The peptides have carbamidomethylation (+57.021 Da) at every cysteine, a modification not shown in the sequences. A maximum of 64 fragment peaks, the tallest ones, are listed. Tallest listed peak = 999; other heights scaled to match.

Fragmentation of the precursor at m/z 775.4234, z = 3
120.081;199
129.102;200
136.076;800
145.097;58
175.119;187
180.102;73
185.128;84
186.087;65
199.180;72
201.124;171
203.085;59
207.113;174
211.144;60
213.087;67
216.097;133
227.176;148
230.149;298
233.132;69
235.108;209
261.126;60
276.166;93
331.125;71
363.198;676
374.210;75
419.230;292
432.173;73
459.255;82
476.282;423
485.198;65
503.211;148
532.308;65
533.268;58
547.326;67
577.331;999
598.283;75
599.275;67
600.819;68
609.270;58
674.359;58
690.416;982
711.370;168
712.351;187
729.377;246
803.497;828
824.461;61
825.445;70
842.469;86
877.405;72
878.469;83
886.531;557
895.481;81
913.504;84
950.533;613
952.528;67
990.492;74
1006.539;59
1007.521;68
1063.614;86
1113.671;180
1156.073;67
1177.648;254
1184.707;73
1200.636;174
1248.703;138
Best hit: ATNTDLLLAYANLM[Oxidation]LLTLSTR (prob. 99%)
PTMs: oxidation on M14
Elemental formula: C102H174N26O33S
Intensity explained: 82%
Cleavages seen: 15 of 20
Neutral mass: 2323.248 Da
Identified fragments:
120.081;199 ?
129.102;200 ?
136.076;800 imm(Y)
145.097;58 a2
175.119;187 y1
180.102;73 ?
185.128;84 int. LA
186.087;65 int. AN
199.180;72 int. LL-CO
201.124;171 int. LS
203.085;59 ?
207.113;174 int. AY-CO
211.144;60 ?
213.087;67 ?
216.097;133 int. TN
227.176;148 int. LL
230.149;298 ?
233.132;69 int. LM[Oxidation]-CO
235.108;209 int. AY
261.126;60 int. LM[Oxidation]
276.166;93 y2
331.125;71 int. NTD
363.198;676 y3
374.210;75 int. LM[Oxidation]L
419.230;292 int. LAYA
432.173;73 int. TNTD
459.255;82 y4-NH3
476.282;423 y4
485.198;65 b5-H2O
503.211;148 b5
532.308;65 y9^2+
533.268;58 ?
547.326;67 ?
577.331;999 y5
598.283;75 b6-H2O
599.275;67 b6-NH3
600.819;68 ?
609.270;58 ?
674.359;58 ?
690.416;982 y6
711.370;168 b7-H2O
712.351;187 b7-NH3
729.377;246 b7
803.497;828 y7
824.461;61 b8-H2O
825.445;70 b8-NH3
842.469;86 b8
877.405;72 ?
878.469;83 ?
886.531;557 y8-CH4SO
895.481;81 b9-H2O
913.504;84 b9
950.533;613 y8
952.528;67 ?
990.492;74 ?
1006.539;59 ?
1007.521;68 ?
1063.614;86 y9
1113.671;180 ?
1156.073;67 ?
1177.648;254 y10
1184.707;73 ?
1200.636;174 ?
1248.703;138 y11

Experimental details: The sample is from Homo sapiens. Cleaved with trypsin. The technique used to fragment the peptides was HCD.